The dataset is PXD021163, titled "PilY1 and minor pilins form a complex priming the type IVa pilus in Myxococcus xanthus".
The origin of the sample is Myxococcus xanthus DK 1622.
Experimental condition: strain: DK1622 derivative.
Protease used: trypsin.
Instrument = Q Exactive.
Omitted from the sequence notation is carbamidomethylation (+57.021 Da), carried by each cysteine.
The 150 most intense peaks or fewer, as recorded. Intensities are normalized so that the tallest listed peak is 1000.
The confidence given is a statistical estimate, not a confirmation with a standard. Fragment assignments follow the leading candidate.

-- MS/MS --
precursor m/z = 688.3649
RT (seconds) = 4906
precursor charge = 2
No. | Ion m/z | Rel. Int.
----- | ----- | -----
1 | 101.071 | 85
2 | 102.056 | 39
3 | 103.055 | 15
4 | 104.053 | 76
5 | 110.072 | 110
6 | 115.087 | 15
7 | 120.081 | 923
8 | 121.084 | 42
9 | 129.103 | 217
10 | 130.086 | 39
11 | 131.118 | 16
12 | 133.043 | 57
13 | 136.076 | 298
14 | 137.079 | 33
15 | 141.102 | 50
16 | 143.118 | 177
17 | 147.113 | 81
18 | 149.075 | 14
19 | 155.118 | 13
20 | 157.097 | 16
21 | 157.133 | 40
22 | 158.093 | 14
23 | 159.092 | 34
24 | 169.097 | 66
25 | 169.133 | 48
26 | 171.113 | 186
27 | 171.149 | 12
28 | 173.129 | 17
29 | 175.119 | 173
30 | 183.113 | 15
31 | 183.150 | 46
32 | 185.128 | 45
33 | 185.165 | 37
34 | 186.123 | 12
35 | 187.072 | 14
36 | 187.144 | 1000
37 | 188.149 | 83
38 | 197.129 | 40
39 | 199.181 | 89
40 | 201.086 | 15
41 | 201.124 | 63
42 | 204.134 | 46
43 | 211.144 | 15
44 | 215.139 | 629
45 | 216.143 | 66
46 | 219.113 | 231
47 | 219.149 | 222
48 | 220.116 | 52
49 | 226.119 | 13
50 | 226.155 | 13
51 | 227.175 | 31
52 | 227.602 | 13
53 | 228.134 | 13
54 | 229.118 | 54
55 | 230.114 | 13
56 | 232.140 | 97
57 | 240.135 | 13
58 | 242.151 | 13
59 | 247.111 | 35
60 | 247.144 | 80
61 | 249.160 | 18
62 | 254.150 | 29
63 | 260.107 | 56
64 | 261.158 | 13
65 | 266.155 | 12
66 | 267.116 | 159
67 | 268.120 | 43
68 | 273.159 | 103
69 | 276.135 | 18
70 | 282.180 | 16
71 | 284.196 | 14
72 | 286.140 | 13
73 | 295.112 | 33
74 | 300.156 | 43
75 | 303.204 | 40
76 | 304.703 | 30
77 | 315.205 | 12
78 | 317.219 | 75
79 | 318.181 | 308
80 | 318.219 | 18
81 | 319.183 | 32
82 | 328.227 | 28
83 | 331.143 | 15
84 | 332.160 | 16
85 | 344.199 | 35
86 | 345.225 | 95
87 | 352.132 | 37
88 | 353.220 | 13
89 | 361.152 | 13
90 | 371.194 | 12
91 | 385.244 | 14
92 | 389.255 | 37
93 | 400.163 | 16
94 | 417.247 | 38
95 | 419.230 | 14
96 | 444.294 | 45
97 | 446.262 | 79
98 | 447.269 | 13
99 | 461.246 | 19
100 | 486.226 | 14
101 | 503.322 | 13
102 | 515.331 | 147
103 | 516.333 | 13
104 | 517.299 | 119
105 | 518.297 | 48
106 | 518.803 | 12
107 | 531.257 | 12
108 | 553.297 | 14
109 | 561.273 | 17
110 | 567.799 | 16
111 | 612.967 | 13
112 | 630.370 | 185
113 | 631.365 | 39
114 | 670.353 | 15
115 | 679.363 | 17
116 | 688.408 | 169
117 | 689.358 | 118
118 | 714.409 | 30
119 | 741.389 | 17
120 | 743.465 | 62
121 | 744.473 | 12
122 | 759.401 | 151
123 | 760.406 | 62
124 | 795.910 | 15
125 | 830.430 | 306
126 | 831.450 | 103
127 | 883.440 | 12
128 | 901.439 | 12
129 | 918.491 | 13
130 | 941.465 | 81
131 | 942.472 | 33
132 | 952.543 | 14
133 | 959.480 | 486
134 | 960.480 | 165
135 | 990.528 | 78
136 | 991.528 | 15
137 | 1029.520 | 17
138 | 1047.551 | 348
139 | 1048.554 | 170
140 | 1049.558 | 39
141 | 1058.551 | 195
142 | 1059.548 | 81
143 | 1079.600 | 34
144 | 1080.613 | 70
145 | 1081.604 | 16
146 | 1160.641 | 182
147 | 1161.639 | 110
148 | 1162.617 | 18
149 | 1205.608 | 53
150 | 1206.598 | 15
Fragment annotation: {"102.06": "imm. E", "120.08": "imm. F", "121.08": "imm. F iso1", "143.12": "a2", "158.09": "y1-NH3", "171.11": "b2", "175.12": "y1", "232.14": "y2", "284.20": "AVL internal", "286.14": "DAV internal", "300.16": "VEA internal", "318.18": "b3", "319.18": "b3 iso1", "345.23": "y3", "389.26": "a4", "417.25": "b4", "444.29": "y4", "515.33": "y5", "516.33": "y5 iso1", "679.36": "parent-H2O²⁺", "741.39": "y7-H2O", "759.40": "y7", "760.41": "y7 iso1", "830.43": "y8", "941.47": "y9-H2O", "942.47": "y9-H2O iso1", "959.48": "y9", "960.48": "y9 iso1", "1058.55": "y10", "1059.55": "y10 iso1", "1205.61": "y11"}
Peptide call: GLFVEAEDAVLGR
Probability: 0.99
Alternatives: nothing close
Monoisotopic mass: 1374.7143 Da
Precursor error: +0.7 ppm
Matched intensity: 35%
Cleavages seen: 10 of 12
Residues the ladder does not order: G1-L2, E7-D8
Further peaks fit a co-eluting peptide: TLLGCSLLAEGLK (2+), giving y1 147.11, b2 215.14, y3 317.22, b4 385.24, y4 446.26, y5 517.30, y7 743.47, y9 990.53, y10 1047.55, y11 1160.64